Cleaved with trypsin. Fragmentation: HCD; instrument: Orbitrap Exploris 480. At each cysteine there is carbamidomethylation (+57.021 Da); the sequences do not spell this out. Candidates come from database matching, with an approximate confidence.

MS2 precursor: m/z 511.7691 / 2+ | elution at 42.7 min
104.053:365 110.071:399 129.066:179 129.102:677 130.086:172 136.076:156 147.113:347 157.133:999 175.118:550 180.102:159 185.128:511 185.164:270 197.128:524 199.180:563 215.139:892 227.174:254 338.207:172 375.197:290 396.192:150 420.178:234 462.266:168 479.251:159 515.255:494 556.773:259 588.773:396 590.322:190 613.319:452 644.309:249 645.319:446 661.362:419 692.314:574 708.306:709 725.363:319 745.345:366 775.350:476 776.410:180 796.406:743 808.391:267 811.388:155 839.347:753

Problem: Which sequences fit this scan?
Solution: LTM[+15.9949]AQVSTR
Match probability: 99%

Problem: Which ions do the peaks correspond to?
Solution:
175.118 y1
462.266 y4
590.322 y5
661.362 y6
808.391 y7
215.139 b2
396.192 y7-NH3^2
197.128 b2-H2O
104.053 imm M

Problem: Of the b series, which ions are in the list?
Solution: b2.

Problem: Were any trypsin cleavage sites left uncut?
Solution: No missed sites.